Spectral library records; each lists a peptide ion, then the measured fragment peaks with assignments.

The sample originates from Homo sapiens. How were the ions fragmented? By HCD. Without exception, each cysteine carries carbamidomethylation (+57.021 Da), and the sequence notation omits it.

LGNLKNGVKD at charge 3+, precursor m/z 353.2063
127.051=7.7
129.103=100.0
134.045=5.7 = y_1
143.118=4.8 = a_2
147.114=2.3
155.046=5.4
171.113=7.5 = b_2
172.072=27.2 = int(GN)
183.114=2.3
200.140=7.6
226.120=2.2
228.172=2.3 = int(VK)
239.163=2.0
240.135=3.2
242.188=4.5 = int(LK)
243.146=2.5 = int(KN)
245.114=7.3 = y_2-NH3
257.162=3.5 = a_3
262.141=32.4 = y_2
271.141=10.5 = int(NGV)
285.157=14.7 = b_3
328.201=1.9
330.689=3.0 = y_6++
339.205=2.0
361.209=2.1 = y_3
378.220=2.4
381.228=2.0
382.210=5.7
387.231=8.4 = y_7++
396.226=4.3
399.237=6.9 = int(KNGV)
406.741=2.0
413.253=2.3 = int(GNLK)
415.250=7.1
418.231=8.2 = y_4
427.231=2.7
435.739=4.5 = y_8-NH3++
444.254=6.2 = y_8++
455.245=3.6
455.743=3.7
463.757=5.5 = y_9-H2O++
464.252=14.0 = y_9-NH3++
472.763=47.5 = y_9++
476.277=2.7
510.266=5.5
512.322=5.0
515.249=4.7 = y_5-NH3
527.331=6.9
532.275=18.5 = y_5
538.269=2.1
567.288=2.7
584.319=4.6
591.302=4.4
626.361=3.0
638.365=5.0
640.420=2.8
643.345=2.6 = y_6-NH3
648.355=1.9
649.333=4.8
655.393=5.4
660.370=21.1 = y_6
666.360=10.9
683.386=13.3
773.456=11.4 = y_7
Confidence: 0.99

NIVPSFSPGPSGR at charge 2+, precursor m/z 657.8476
110.072=1.1
115.051=1.0
116.072=1.2
120.082=2.5 = imm. F
129.103=2.6
130.088=1.2
134.465=1.0
136.076=1.0
141.103=6.8
143.083=1.1
155.119=8.4
157.062=1.1
157.098=2.9 = int(PS-CO)
167.083=6.0 = int(PS-H2O)
175.120=1.9 = y_1
183.114=10.4
185.093=6.7 = int(PS)
197.130=1.0 = int(VP)
200.141=76.9 = a_2
209.979=1.0
211.110=3.0 = b_2-NH3
222.162=6.3
228.136=51.9 = b_2
243.110=2.5
244.167=2.0
268.141=1.9
268.166=12.6
268.981=1.9
284.013=5.8
292.167=1.9
309.195=7.8 = b_3-H2O
310.179=7.4 = b_3-NH3
311.187=1.3
313.026=1.5
314.154=1.7
315.042=4.9
327.204=26.1 = b_3
342.180=1.3
413.219=1.9
416.230=2.1 = y_4
419.196=2.0 = int(PSFS)
473.252=2.3 = y_5
494.749=2.5 = y_10++
510.265=1.8
536.251=1.9
553.279=1.8 = y_6-NH3
570.303=30.5 = y_6
640.335=1.6
776.486=1.6
804.404=9.6 = y_8
805.395=5.8
862.812=1.7
871.571=1.4
872.251=1.7
891.431=10.9 = y_9
892.447=1.8
970.476=2.5 = y_10-H2O
971.478=4.6
988.490=100.0 = y_10
1068.528=1.8
1087.567=9.4 = y_11
Confidence: 0.99

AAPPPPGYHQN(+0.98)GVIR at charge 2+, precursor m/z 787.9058
110.071=5.0 = imm. H
126.055=24.9
127.086=3.8 = int(PG-CO)
129.102=18.4
136.076=4.5 = imm. Y
141.102=5.4
143.081=4.3 = b_2
147.113=11.2
155.082=5.5 = int(PG)
167.118=8.5 = int(PP-CO)
171.076=3.9
175.119=16.6 = y_1
195.112=17.2 = int(PP)
201.123=11.2
228.134=25.4
240.133=6.6 = b_3
242.149=4.2
244.165=6.8
258.144=8.0
276.155=7.5
288.119=4.3
317.158=7.9
327.202=21.8
330.165=12.1
337.188=5.9 = b_4
357.176=4.4
373.214=4.2
401.204=5.3
440.288=4.0
444.292=29.4 = y_4
512.246=3.9 = int(PPPGY)
542.317=5.8
559.321=5.3 = y_5
571.291=22.2 = y_10++
613.365=4.6
614.372=6.6
619.816=100.0 = y_11++
628.365=4.8
629.349=4.9
630.334=3.9
656.364=5.0
657.365=9.1
658.363=23.6
668.342=52.0 = y_12++
671.375=7.4
672.376=10.3
687.371=7.2 = y_6
700.372=7.9
713.422=7.5
715.402=13.8
716.403=17.5
716.869=76.4 = y_13++
731.428=6.6
732.432=9.8
735.896=3.9
743.437=10.5
769.405=5.2
770.404=5.3
795.345=6.7
892.404=4.7
989.445=6.8
1141.569=14.2 = y_10
1238.628=31.7 = y_11
1335.678=13.1 = y_12
Confidence: 0.99

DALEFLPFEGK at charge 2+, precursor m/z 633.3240
102.055=2.3 = imm. E
120.081=4.5 = imm. F
129.102=3.9 = y_1-H2O
130.086=2.2 = y_1-NH3
136.076=18.5
147.113=3.1 = y_1
157.134=2.6 = int(AL-CO)
159.077=19.7 = a_2
159.092=3.2
185.128=4.3 = int(AL)
187.071=49.5 = b_2
201.124=4.6
204.134=11.3 = y_2
205.098=4.8
215.139=14.1 = int(LE-CO)
217.133=5.7 = int(PF-CO)
229.118=2.3
233.165=1.4 = int(FL-CO)
243.134=26.6 = int(LE)
245.128=9.0 = int(PF)
249.123=2.3 = int(EF-CO)
254.150=2.2
255.133=5.6
261.159=1.4 = int(FL)
272.159=7.5 = a_3
277.118=3.6 = int(EF)
282.145=2.3 = b_3-H2O
289.153=2.1 = y_5++
292.130=3.3
298.139=8.4
300.155=26.3 = b_3
303.202=2.7
314.171=1.5 = int(ALE)
315.167=7.4 = y_3-H2O
316.113=1.9
316.150=3.4 = y_3-NH3
318.182=2.3
333.176=13.1 = y_3
334.142=1.5
342.165=2.5
374.171=17.6 = int(PFE)
378.128=2.7
390.201=7.4 = int(LEF)
401.204=1.4 = a_4
429.197=9.5 = b_4
431.191=6.4 = int(PFEG)
449.201=3.1
463.183=1.4
480.246=7.4 = y_4
487.257=2.3 = int(EFLP)
531.311=3.2
559.288=7.5 = y_5-H2O
576.265=3.9 = b_5
577.298=100.0 = y_5
644.400=4.5
672.367=2.2 = y_6-H2O
690.381=28.5 = y_6
743.467=7.0
837.449=37.0 = y_7
854.495=2.8
871.520=2.8
948.482=7.8 = y_8-H2O
966.492=28.7 = y_8
1079.564=4.8
Confidence: 0.99